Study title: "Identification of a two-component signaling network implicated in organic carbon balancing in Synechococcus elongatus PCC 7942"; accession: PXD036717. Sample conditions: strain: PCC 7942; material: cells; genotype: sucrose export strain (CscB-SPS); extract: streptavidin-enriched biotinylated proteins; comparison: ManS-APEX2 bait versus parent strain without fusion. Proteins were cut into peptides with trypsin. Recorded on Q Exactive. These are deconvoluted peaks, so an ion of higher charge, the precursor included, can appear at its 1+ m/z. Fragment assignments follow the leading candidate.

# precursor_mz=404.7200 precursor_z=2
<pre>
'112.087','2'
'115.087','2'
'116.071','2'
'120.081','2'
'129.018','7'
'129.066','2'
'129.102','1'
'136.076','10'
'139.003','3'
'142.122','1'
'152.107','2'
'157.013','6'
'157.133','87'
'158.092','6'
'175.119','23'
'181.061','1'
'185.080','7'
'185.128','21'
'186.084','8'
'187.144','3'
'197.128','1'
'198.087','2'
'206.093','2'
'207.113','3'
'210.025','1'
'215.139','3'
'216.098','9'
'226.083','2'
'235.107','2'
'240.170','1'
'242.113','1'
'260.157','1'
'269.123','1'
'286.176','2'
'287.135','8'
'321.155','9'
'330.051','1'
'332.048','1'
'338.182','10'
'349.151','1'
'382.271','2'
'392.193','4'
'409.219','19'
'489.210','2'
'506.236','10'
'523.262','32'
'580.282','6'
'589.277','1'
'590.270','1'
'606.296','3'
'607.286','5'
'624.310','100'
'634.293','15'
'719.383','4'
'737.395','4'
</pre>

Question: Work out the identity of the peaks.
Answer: 624.310 y5; 157.133 a2; 523.262 y4; 175.119 y1; 185.128 b2; 409.219 y3; 338.182 y2; 506.236 y4-NH3; 136.076 Imm-Y; 321.155 y2-NH3; 216.098 TN internal; 287.135 TNA internal; 158.092 y1-NH3; 607.286 y5-NH3; 392.193 y3-NH3; 719.383 y6-H2O; 737.395 y6; 215.139 LT internal; 606.296 y5-H2O; 207.113 AY-CO internal; 187.144 LT-CO internal; 286.176 b3; 112.087 Imm-R-NH3; 235.107 AY internal; 198.087 TN-H2O internal; 269.123 TNA-H2O internal; 197.128 LT-H2O internal; 349.151 NAY internal

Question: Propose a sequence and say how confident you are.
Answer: ALTNAYR
Probability: 99%